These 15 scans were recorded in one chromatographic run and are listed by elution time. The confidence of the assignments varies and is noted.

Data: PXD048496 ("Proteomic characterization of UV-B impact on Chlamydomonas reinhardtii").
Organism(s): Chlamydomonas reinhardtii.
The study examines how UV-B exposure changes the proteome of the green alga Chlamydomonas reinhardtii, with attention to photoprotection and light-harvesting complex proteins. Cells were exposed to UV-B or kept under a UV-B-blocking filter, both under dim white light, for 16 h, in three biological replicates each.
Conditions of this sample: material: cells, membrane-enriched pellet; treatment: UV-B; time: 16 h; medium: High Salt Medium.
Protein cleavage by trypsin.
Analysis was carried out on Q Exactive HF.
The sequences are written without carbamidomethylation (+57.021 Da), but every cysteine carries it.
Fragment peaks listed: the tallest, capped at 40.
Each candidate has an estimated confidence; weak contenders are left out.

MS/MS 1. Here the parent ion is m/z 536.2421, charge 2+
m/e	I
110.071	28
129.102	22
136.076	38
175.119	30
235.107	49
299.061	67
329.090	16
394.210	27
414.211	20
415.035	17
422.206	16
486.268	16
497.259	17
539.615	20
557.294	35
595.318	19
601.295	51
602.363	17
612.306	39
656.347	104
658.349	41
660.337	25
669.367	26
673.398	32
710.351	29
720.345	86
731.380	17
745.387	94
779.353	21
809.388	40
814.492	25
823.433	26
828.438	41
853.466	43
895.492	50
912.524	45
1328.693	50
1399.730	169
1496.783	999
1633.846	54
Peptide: DFSTAIM(+15.99)DR (fairly high, 90%)
PTMs: oxidation on M7
Mass error: -0.6 ppm
Backbone bonds with an ion: 2 of 8
Marked peaks: 175.119 is y1, 235.107 is a2, 486.268 is y4-64, 658.349 is y6-64, 745.387 is y7-64, 809.388 is y7

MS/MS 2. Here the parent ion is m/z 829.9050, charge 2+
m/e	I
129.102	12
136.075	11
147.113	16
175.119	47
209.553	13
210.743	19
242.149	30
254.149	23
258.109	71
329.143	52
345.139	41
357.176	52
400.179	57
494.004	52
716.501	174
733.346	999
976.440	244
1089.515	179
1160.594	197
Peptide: ADAVAAALQDPSATSDR (fairly high, 90%)
PTMs: none
Mass error: +2.8 ppm
Backbone bonds with an ion: 6 of 16
Marked peaks: 175.119 is y1, 242.149 is int. LQ, 258.109 is b3, 357.176 is b4, 733.346 is y7, 976.440 is y9, 1089.515 is y10

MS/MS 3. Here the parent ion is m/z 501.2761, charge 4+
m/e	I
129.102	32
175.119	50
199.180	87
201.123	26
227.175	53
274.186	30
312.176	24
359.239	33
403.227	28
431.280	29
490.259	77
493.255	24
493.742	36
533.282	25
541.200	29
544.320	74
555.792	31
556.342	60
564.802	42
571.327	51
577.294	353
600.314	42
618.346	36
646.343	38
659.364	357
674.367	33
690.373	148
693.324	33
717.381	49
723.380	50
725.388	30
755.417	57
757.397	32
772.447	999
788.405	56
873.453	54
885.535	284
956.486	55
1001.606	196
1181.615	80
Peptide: KLEEEKGAAATALLSSEVR (high, 99%)
PTMs: none
Mass error: +0.5 ppm
Backbone bonds with an ion: 10 of 18
Marked peaks: 175.119 is y1, 274.186 is y2, 403.227 is y3, 490.259 is y4, 555.792 is b11-18(2+), 564.802 is b11(2+), 577.294 is y5, 600.314 is b12(2+), 690.373 is y6, 757.397 is b6, 956.486 is b9, 1181.615 is b12-18

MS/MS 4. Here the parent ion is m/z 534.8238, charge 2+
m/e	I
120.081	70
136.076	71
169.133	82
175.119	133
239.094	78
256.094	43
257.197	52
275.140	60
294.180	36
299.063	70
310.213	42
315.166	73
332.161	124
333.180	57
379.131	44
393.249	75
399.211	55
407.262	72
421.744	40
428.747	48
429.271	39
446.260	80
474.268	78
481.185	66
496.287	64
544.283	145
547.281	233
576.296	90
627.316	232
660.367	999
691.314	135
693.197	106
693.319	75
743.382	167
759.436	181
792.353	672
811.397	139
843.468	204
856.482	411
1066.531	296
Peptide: VLPVISEVGR (high, 99%)
PTMs: none
Mass error: -0.8 ppm
Backbone bonds with an ion: 5 of 9
Marked peaks: 175.119 is y1, 310.213 is b3, 428.747 is y8(2+), 547.281 is y5, 660.367 is y6, 759.436 is y7, 856.482 is y8

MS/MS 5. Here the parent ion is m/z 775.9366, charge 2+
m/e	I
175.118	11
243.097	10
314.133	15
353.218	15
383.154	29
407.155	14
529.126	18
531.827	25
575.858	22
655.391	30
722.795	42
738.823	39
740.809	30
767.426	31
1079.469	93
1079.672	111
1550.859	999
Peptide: (+42.01)-AEASAPPIAVSALRR (fairly high, 90%)
PTMs: acetylation on the N-terminus
Mass error: +0.6 ppm
Backbone bonds with an ion: 5 of 14
Marked peaks: 175.118 is y1, 243.097 is b2, 314.133 is b3, 383.154 is b4-18, 531.827 is y10-17(2+), 575.858 is y11(2+), 767.426 is prec-17(2+), 1079.672 is y10, 1550.859 is prec

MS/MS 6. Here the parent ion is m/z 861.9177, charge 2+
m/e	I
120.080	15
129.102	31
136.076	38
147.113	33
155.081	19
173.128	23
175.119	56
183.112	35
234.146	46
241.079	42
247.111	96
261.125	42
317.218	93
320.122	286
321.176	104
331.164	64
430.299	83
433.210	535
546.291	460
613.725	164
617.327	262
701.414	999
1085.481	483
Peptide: VM(+15.99)LDM(+15.99)ADDVPGIISSK (fairly high, 90%)
PTMs: oxidation on M2 and oxidation on M5
Mass error: -0.4 ppm
Backbone bonds with an ion: 5 of 15
Marked peaks: 129.102 is y1-18, 147.113 is y1, 183.112 is b2-64, 234.146 is y2, 247.111 is b2, 321.176 is y3, 701.414 is y7

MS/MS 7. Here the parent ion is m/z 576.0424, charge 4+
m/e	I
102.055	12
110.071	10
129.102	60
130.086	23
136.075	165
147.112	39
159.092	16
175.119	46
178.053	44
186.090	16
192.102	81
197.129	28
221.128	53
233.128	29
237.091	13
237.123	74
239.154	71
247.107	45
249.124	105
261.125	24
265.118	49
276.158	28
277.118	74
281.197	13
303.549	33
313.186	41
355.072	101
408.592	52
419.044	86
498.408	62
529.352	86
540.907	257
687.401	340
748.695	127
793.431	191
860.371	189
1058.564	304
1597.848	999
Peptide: YTFEYPAGWKEEIPSKVEK (fairly high, 90%)
PTMs: none
Mass error: +1.7 ppm
Backbone bonds with an ion: 6 of 18
Marked peaks: 102.055 is imm(E), 129.102 is y1-18, 130.086 is y1-17, 136.075 is imm(Y), 147.112 is y1, 159.092 is imm(W), 221.128 is int. TF-28, 233.128 is int. YP-28, 237.123 is a2, 247.107 is b2-18, 249.124 is int. TF, 261.125 is int. YP, 265.118 is b2, 276.158 is y2, 277.118 is int. FE, 313.186 is int. PSK, 687.401 is y6, 1058.564 is y9, 1597.848 is y14

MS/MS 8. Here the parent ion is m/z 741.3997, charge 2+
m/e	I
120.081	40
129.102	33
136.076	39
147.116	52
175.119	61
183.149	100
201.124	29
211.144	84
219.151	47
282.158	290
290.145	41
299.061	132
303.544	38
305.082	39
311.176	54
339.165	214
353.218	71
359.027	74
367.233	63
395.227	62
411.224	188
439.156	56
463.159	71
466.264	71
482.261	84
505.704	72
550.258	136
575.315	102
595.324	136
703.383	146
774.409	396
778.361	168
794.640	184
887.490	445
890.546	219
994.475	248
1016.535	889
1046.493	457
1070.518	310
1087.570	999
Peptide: (+42.01)-AAPLAELAQQQTAK (fairly high, 90%)
PTMs: acetylation on the N-terminus
Mass error: -2.5 ppm
Backbone bonds with an ion: 5 of 13
Marked peaks: 129.102 is y1-18, 183.149 is int. PL-28, 201.124 is y2-17, 211.144 is int. PL, 353.218 is int. APLA, 367.233 is a4, 395.227 is b4, 411.224 is int. PLAE, 466.264 is b5, 575.315 is y5, 774.409 is y7, 887.490 is y8, 1016.535 is y9, 1087.570 is y10

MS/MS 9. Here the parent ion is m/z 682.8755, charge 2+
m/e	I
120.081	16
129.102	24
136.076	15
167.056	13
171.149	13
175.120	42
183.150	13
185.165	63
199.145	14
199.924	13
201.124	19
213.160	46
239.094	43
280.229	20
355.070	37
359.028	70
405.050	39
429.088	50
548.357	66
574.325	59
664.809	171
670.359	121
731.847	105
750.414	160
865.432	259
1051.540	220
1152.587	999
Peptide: VLSSLDSDFIIR (fairly high, 90%)
PTMs: none
Mass error: +1.3 ppm
Backbone bonds with an ion: 5 of 11
Marked peaks: 120.081 is imm(F), 175.120 is y1, 185.165 is a2, 201.124 is int. LS, 213.160 is b2, 548.357 is y4, 750.414 is y6, 865.432 is y7, 1152.587 is y10

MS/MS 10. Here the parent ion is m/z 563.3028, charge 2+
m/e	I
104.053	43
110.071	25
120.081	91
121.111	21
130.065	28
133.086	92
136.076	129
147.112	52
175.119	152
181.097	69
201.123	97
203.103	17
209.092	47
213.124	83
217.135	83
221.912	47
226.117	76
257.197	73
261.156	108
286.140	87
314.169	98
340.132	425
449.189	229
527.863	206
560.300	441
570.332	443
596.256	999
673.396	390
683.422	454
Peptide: (-17.03)-QPMLLEAVNK (high, 99%)
PTMs: cyclisation to pyroglutamate on the N-terminus
Mass error: +0.9 ppm
Backbone bonds with an ion: 6 of 9
Marked peaks: 104.053 is imm(M), 147.112 is y1, 181.097 is a2, 209.092 is b2, 261.156 is y2, 314.169 is int. LEA, 340.132 is b3, 560.300 is y5, 673.396 is y6

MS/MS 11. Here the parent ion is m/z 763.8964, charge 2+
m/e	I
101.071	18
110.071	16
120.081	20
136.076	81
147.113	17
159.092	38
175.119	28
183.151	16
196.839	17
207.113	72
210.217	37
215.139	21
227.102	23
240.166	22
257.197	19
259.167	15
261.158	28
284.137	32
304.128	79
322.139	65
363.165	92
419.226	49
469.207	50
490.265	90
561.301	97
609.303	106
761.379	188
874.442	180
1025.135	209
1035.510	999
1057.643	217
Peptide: ASYALFLEAAAGTGGK (fairly high, 90%)
PTMs: none
Mass error: +0.4 ppm
Backbone bonds with an ion: 7 of 15
Marked peaks: 120.081 is imm(F), 136.076 is imm(Y), 147.113 is y1, 261.158 is y3, 304.128 is b3-18, 322.139 is b3, 419.226 is y5, 490.265 is y6, 561.301 is y7, 761.379 is y9

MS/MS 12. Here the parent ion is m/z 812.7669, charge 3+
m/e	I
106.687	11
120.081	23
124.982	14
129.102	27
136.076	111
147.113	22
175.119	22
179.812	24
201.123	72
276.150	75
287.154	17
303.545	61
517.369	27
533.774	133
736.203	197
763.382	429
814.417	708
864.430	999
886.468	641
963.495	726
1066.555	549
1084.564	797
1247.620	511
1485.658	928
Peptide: SLSQGLKGDPTYLIVTADSTIEK (fairly high, 90%)
PTMs: none
Mass error: -0.3 ppm
Backbone bonds with an ion: 9 of 22
Marked peaks: 129.102 is y1-18, 136.076 is imm(Y), 147.113 is y1, 201.123 is b2, 276.150 is y2, 533.774 is b11-18(2+), 763.382 is y7, 864.430 is y8, 886.468 is b9, 963.495 is y9, 1066.555 is b11-18, 1084.564 is b11, 1247.620 is b12

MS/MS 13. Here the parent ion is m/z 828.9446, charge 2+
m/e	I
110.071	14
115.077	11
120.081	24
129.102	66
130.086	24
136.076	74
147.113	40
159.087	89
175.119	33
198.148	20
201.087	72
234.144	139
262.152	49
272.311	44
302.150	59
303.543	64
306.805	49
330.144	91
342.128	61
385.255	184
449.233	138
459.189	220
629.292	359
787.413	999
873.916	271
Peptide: (-17.03)-QFAELGLKPEDVISK (fairly high, 90%)
PTMs: cyclisation to pyroglutamate on the N-terminus
Mass error: -1.4 ppm
Backbone bonds with an ion: 6 of 14
Marked peaks: 120.081 is imm(F), 129.102 is y1-18, 130.086 is y1-17, 147.113 is y1, 201.087 is int. AE, 234.144 is y2, 302.150 is a3, 330.144 is b3, 342.128 is int. PED, 459.189 is b4, 629.292 is b6, 787.413 is y7

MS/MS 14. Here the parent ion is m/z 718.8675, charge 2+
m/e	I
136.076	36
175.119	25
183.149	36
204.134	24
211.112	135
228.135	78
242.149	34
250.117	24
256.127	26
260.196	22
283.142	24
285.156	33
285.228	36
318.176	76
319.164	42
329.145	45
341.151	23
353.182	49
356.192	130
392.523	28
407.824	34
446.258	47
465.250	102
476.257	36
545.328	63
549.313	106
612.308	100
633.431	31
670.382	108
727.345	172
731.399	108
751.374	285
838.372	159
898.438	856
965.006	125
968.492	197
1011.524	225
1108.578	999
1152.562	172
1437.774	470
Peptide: VGGDPLFSDNLFR (fairly high, 90%)
PTMs: none
Mass error: +7.6 ppm
Backbone bonds with an ion: 7 of 12
Marked peaks: 175.119 is y1, 228.135 is int. NL, 329.145 is b4, 549.313 is y4, 612.308 is y10(2+), 751.374 is y6, 898.438 is y7, 1011.524 is y8, 1108.578 is y9

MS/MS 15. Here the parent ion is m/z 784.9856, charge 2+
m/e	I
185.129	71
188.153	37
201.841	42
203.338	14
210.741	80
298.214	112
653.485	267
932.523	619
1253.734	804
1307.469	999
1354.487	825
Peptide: ALLLLLPEELGFLK (low, 60%)
Marked peaks: 185.129 is b2, 298.214 is b3, 932.523 is y8, 1253.734 is y11-18